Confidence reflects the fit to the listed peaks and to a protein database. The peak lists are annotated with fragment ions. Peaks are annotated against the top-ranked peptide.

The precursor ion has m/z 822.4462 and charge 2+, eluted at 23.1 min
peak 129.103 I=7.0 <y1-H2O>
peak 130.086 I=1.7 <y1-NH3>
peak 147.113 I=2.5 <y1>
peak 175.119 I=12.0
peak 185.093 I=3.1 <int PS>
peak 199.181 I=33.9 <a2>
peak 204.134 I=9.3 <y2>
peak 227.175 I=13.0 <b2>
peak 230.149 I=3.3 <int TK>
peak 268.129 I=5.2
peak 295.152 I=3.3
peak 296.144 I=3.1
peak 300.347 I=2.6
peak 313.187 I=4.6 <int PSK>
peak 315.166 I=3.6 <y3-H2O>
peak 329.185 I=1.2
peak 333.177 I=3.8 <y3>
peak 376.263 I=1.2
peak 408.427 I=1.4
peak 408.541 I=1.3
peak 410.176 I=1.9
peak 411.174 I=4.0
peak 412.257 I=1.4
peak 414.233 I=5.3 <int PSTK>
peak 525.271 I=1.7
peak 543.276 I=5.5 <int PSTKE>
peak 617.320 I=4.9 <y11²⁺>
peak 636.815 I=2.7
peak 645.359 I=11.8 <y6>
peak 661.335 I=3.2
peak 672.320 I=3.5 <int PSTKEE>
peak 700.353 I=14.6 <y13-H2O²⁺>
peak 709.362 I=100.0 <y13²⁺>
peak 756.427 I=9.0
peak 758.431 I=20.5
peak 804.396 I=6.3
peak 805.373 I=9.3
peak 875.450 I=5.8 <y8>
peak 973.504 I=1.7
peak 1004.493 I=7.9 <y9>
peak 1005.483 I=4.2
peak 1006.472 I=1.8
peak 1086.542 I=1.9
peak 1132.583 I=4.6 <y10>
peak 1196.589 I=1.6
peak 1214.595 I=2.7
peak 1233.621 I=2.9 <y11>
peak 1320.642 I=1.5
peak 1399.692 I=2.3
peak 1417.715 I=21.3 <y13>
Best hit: IIPSTKEETPSKEGK
Probability: 99%
Modified residues: none
Chemical formula: C71H122N18O26
Monoisotopic mass: 1642.8778 Da
Precursor error: +0.0 ppm
Bond coverage: 9 of 14
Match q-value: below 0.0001
Species: Mus musculus

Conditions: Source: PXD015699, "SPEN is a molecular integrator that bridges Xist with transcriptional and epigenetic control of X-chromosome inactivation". Organism(s): Mus musculus. Sample conditions: material: nuclear extract; extract: GFP-trap immunoprecipitate. Proteolysis was carried out with trypsin. The spectra come from Q Exactive HF-X, and fragmentation was by HCD.